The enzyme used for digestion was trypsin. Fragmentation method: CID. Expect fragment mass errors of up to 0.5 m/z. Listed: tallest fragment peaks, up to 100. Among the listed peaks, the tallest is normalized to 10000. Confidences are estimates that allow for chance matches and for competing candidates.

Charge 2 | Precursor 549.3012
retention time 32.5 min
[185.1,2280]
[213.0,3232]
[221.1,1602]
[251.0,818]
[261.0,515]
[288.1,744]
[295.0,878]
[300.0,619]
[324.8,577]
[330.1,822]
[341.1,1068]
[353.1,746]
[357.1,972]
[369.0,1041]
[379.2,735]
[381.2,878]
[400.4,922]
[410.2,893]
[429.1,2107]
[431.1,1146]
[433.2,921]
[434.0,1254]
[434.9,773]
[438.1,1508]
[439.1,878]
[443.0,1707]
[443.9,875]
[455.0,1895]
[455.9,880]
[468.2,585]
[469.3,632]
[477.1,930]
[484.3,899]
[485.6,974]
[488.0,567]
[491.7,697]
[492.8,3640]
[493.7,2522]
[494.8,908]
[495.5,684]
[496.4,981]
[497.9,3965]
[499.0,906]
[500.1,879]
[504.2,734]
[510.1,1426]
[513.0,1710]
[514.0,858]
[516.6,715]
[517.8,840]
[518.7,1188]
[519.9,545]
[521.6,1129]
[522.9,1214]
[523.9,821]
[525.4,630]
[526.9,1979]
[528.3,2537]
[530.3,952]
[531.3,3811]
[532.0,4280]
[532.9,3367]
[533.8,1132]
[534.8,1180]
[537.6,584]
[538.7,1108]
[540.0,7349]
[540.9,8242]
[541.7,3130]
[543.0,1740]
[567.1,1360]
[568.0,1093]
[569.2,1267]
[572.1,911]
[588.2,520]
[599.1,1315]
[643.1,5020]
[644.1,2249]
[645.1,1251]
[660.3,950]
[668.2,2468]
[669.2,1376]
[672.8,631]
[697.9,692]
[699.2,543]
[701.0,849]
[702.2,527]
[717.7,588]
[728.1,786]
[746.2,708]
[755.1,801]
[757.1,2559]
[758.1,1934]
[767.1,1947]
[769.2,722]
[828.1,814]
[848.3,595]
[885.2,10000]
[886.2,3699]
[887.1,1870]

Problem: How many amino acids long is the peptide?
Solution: 10 residues in total.

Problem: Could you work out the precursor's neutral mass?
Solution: The expression (m/z − 1.00728) × 2 evaluates to 1096.588 Da.

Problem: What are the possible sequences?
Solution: LVGANPEEIR (98%)

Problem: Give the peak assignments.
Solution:
185.1 a2
213.0 b2
288.1 y2
341.1 b4
379.2 y6++
438.1 b5-NH3
455.0 b5
492.8 y9++
540.0 p-H2O++
643.1 y5
644.1 y5 isotope
757.1 y6
828.1 y7
885.2 y8
886.2 y8 isotope

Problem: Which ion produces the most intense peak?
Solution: Ion: y8. m/z: 885.2. Corresponds to the last 8 residues (GANPEEIR), charge 1+.

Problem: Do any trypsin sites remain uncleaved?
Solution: There are none.